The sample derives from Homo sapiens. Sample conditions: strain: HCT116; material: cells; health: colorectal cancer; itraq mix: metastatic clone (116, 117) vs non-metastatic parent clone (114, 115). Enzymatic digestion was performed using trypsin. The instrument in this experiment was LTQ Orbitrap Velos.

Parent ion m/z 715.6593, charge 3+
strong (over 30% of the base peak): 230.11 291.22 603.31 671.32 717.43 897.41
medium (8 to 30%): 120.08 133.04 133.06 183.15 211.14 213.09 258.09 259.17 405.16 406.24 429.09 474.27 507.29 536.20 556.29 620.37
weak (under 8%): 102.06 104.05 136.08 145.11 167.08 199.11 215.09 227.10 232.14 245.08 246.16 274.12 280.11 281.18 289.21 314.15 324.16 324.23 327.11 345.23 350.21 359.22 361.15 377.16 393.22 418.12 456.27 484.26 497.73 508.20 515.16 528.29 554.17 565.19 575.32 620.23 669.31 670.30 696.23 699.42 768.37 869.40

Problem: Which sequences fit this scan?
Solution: (+144.10)-TFYDPEPILC(+57.02)PC(+57.02)FMPN [very strong]

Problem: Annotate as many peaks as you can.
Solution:
102.06: imm. E
104.05: imm. M
120.08: imm. F
133.04: imm. C(cam)
133.06: y_1+
136.08: imm. Y
213.09: y_2-NH3+
230.11: y_2+
246.16: b_1+
324.16: internal PEP
324.23: internal PIL
361.15: y_3+
393.22: b_2+
405.16: internal PC(+57.02)F
418.12: internal C(+57.02)PC(+57.02)
484.26: internal PILC(+57.02)
528.29: a_3+
536.20: internal PC(+57.02)FM
556.29: b_3+
565.19: internal C(+57.02)PC(+57.02)F
671.32: b_4+
768.37: b_5+
897.41: b_6+